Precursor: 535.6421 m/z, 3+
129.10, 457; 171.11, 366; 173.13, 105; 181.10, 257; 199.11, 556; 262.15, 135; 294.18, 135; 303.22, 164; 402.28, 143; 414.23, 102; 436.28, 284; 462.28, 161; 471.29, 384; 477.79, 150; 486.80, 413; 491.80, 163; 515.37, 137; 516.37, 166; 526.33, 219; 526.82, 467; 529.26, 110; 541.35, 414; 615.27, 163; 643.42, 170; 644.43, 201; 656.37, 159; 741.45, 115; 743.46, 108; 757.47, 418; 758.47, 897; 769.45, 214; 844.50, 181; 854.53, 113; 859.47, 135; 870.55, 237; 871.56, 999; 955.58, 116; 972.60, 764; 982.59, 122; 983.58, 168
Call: FDRVILDKKIDSR (toss-up)
Fragment matches:
129.10, 457 "none"; 171.11, 366 "none"; 173.13, 105 "none"; 181.10, 257 "none"; 199.11, 556 "none"; 262.15, 135 "y2"; 294.18, 135 "none"; 303.22, 164 "none"; 402.28, 143 "none"; 414.23, 102 "none"; 436.28, 284 "none"; 462.28, 161 "none"; 471.29, 384 "none"; 477.79, 150 "none"; 486.80, 413 "none"; 491.80, 163 "none"; 515.37, 137 "none"; 516.37, 166 "none"; 526.33, 219 "none"; 526.82, 467 "none"; 529.26, 110 "none"; 541.35, 414 "none"; 615.27, 163 "none"; 643.42, 170 "none"; 644.43, 201 "none"; 656.37, 159 "none"; 741.45, 115 "none"; 743.46, 108 "none"; 757.47, 418 "none"; 758.47, 897 "none"; 769.45, 214 "none"; 844.50, 181 "none"; 854.53, 113 "none"; 859.47, 135 "b7"; 870.55, 237 "none"; 871.56, 999 "none"; 955.58, 116 "none"; 972.60, 764 "none"; 982.59, 122 "none"; 983.58, 168 "none"
Likely also present: PTINQLVRK (2+), giving b2 199.11, y2 303.22, y3 402.28, y4 515.37, y5 643.42, y6 757.47, y7 870.55

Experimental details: This one is from Akkermansia muciniphila ATCC BAA-835. Experimental condition: strain: MucT (ATCC BAA-835); material: cells; medium: basal medium; treatment: vehicle control; time: 12 h. Cleaved with trypsin. Acquisition: HCD on Orbitrap Exploris 480.